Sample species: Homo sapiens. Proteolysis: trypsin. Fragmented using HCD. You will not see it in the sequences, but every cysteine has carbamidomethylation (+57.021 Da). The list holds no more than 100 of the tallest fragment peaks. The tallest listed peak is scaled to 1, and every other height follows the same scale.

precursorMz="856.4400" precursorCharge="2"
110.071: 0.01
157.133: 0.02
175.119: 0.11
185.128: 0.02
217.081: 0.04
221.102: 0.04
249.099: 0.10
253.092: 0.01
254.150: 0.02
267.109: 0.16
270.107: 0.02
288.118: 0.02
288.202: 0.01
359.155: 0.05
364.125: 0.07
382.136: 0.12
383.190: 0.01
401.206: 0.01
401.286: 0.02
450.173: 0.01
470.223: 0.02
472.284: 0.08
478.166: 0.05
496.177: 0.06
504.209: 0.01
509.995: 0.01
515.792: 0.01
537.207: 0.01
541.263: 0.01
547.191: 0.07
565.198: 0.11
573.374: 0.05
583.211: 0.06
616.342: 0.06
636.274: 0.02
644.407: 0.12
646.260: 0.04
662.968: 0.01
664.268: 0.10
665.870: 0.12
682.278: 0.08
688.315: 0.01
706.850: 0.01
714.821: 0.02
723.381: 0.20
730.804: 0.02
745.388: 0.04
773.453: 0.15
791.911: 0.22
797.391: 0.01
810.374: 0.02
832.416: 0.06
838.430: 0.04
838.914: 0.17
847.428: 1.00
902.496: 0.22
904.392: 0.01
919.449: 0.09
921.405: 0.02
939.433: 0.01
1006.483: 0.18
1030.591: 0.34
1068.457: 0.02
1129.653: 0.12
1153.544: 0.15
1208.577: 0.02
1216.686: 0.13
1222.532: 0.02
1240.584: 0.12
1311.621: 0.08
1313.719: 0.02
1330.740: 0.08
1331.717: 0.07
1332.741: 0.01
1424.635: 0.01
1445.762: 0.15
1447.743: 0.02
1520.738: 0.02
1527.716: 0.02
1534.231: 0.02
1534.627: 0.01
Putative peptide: EHDNSVKEEATALLR, probability 90%
Modified residues: none
Monoisotopic mass: 1710.8537 Da
Mass error: +6.9 ppm
Organism: Homo sapiens
Observed mass: 1710.865 Da
Residues whose order the peaks leave open: T11-A12
Fragment annotation:
m/z 110.071: imm(H)
m/z 175.119: y1
m/z 249.099: b2-18
m/z 253.092: int. HD
m/z 267.109: b2
m/z 288.202: y2
m/z 364.125: b3-18
m/z 382.136: b3
m/z 401.286: y3
m/z 478.166: b4-18
m/z 496.177: b4
m/z 515.792: y9^2
m/z 565.198: b5-18
m/z 573.374: y5
m/z 583.211: b5
m/z 644.407: y6
m/z 664.268: b6-18
m/z 665.870: y12^2
m/z 682.278: b6
m/z 723.381: y13^2
m/z 773.453: y7
m/z 791.911: y14^2
m/z 810.374: b7
m/z 847.428: parent-18^2
m/z 902.496: y8
m/z 921.405: b8-18
m/z 1030.591: y9
m/z 1068.457: b9
m/z 1129.653: y10
m/z 1216.686: y11
m/z 1222.532: b11-18
m/z 1313.719: y12-17
m/z 1330.740: y12
m/z 1445.762: y13
m/z 1520.738: b14-17
Looks chimeric with: IASEASFSSSEGSPLSR, 2+, precursor 856.41. Ions: b2 185.128, b4 401.206, y4 472.284, y6 616.342, y7 745.388, y8 832.416, y9 919.449, y10 1006.483, y11 1153.544, y12 1240.584, y13 1311.621